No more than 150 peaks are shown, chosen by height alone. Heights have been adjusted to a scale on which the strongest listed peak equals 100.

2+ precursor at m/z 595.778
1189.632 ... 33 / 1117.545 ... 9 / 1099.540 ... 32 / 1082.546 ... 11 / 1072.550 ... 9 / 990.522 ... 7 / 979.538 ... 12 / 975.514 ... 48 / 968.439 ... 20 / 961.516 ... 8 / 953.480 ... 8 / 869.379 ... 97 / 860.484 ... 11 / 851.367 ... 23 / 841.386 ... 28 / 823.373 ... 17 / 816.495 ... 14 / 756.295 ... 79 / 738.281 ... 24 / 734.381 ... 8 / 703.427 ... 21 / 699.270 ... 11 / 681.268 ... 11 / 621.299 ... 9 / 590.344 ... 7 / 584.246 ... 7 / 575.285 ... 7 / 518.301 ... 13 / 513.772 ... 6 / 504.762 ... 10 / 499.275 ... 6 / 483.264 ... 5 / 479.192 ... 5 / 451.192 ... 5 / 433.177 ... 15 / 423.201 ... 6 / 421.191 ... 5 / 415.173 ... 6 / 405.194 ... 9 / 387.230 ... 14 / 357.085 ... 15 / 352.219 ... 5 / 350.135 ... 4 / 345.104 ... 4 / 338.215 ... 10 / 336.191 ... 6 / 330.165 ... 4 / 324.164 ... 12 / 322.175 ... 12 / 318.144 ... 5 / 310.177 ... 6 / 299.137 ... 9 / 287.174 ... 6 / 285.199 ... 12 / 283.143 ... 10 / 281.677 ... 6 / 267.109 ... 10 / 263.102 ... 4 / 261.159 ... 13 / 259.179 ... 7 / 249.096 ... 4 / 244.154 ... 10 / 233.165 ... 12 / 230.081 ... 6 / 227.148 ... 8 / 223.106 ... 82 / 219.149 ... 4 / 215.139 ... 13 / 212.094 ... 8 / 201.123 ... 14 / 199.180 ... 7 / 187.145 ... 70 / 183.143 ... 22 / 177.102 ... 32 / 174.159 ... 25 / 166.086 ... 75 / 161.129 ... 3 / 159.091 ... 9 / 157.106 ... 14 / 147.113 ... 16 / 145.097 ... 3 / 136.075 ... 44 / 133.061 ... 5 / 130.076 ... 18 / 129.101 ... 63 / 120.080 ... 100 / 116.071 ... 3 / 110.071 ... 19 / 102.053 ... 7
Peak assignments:
166.09,y1
223.11,y2
322.18,y3
267.11,b2
421.19,b4
584.25,b5
699.27,b6
350.14,b6(2+)
756.30,b7
869.38,b8
968.44,b9
249.10,b2-18
681.27,b6-18
738.28,b7-18
851.37,b8-18
102.05,a1
841.39,a8
318.14,GPY internal
110.07,immonium H
120.08,immonium F
136.08,immonium Y
Possible identities:
1. EHGPYDGIVGF (99%)
Mods: none
Calculated monoisotopic mass: 1189.5404 Da
Explained intensity: 43%
Backbone bonds with an ion: 8 of 10
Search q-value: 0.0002
Neutral mass: 1189.541 Da
Specificity: one end was not made by the enzyme
Residues the ladder does not order: E1-H2, G3-P4

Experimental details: Peptides were produced with trypsin as the protease.